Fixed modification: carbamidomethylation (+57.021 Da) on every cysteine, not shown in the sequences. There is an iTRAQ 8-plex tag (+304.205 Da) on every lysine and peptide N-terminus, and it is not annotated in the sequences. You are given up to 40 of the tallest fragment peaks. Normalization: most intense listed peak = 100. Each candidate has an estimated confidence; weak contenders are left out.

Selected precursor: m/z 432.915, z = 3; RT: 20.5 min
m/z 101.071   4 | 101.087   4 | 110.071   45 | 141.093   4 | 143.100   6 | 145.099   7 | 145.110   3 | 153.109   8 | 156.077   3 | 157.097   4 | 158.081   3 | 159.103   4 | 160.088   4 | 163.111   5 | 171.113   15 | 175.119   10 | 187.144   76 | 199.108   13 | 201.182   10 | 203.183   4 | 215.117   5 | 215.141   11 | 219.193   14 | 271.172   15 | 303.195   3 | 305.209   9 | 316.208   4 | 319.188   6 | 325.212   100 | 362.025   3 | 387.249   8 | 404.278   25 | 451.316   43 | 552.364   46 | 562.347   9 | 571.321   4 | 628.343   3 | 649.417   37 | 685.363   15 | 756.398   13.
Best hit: VHAGGPGLER (confidence 99%)
Mods: only the fixed ones | Monoisotopic mass: 1295.7253 Da | Explained intensity: 21% | From protein: Putative filamin-A isoform X4 (C7M84_021889, A0A3R7Q393) | Protein positions: 514-523 | Neutral mass: 1295.723 Da | Stretches of unproven order: P6-E9
Fragment matches:
| m/z | ion |
|---|---|
| 175.119 | y1 |
| 571.321 | y5 |
| 628.343 | y6 |
| 685.363 | y7 |
| 756.398 | y8 |
| 404.278 | b1 |
| 271.172 | b2(2+) |
| 110.071 | immonium H |

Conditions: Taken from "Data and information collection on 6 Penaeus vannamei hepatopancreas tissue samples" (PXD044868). The sample was prepared from Penaeus vannamei. The sample: material: hepatopancreas; treatment: white spot syndrome virus infection; time: 12 h post infection. For digestion, trypsin was used. Instrument used: Q Exactive HF.